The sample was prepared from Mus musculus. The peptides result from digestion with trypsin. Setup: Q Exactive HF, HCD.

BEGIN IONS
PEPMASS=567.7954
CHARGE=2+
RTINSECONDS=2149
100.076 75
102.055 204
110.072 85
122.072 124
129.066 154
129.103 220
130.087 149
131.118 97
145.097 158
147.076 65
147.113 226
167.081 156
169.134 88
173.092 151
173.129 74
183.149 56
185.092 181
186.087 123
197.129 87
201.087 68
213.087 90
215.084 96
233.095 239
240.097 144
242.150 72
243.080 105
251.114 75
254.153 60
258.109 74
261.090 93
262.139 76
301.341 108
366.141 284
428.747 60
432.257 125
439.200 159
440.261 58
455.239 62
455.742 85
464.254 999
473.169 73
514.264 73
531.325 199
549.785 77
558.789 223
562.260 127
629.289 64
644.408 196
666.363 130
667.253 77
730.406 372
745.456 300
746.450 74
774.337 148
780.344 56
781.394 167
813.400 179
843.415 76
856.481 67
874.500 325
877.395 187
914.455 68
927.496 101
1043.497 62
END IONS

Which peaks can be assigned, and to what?
y1 +K 147.113, y3 +RE 432.257, y4 +V 531.325, y5 +L 644.408, y6 +T 745.456, y7 +E 874.500, b2 +EM 261.090, y1-H2O 129.103, y1-NH3 130.087, y7-H2O 856.481, y7-H2O^2 428.747, b2-H2O 243.080, b4-H2O 473.169, a1 102.055, a2 233.095, parent-H2O^2 558.789

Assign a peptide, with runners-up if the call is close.
1. EMETLVREK	99%

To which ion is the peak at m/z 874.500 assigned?
Assignment for m/z 874.500: y7, i.e. the last 7 residues (ETLVREK), charge 1+.

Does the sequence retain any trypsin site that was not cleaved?
Uncut after R7; total 1.

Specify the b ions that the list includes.
b2.

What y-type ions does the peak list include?
y1, y3, y4, y5, y6 and y7.